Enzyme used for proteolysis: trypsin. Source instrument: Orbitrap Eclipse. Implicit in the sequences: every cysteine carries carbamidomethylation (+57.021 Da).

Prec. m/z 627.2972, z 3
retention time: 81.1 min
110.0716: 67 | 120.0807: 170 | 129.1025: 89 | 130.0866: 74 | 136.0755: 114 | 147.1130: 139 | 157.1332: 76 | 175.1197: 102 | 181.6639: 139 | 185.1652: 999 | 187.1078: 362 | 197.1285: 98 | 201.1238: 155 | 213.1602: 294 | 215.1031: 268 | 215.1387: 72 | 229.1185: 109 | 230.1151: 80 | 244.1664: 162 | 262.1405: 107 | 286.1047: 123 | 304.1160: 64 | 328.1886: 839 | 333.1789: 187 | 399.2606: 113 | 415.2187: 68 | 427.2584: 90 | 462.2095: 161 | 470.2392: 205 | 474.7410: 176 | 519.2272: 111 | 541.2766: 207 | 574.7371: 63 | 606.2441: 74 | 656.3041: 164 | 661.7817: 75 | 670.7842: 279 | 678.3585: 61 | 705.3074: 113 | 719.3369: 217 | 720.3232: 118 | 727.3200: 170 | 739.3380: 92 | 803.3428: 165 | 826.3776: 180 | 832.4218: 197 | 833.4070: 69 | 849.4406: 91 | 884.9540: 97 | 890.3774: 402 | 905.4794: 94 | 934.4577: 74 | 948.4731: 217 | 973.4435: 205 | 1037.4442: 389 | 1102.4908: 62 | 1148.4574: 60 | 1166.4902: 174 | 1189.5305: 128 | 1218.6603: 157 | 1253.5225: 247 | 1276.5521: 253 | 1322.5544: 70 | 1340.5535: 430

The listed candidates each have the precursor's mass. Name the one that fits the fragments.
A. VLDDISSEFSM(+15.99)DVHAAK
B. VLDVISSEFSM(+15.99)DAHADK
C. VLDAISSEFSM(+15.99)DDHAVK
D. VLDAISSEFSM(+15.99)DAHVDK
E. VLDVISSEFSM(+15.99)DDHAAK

B, which is VLDVISSEFSM(+15.99)DAHADK.

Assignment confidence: 99%
Peaks accounted for:
ion	m/z
H immonium	110.0716
F immonium	120.0807
y1-H2O	129.1025
y1-NH3	130.0866
y1	147.1130
a2	185.1652
internal DV-CO	187.1078
internal IS	201.1238
b2	213.1602
internal DV	215.1031
internal LD	229.1185
y2	262.1405
internal SSE-H2O	286.1047
internal SSE	304.1160
b3	328.1886
y3	333.1789
a4	399.2606
internal DVIS	415.2187
b4	427.2584
y4	470.2392
y9++	519.2272
y5	541.2766
y10-H2O++	574.7371
y6	656.3041
y12-H2O++	661.7817
y12++	670.7842
y13++	727.3200
y7-CH4SO	739.3380
y7	803.3428
y8-CH4SO	826.3776
y8	890.3774
y9-CH4SO	973.4435
y9	1037.4442
y10-CH4SO	1102.4908
y10	1166.4902
y11	1253.5225
y12-CH4SO	1276.5521
y12-H2O	1322.5544
y12	1340.5535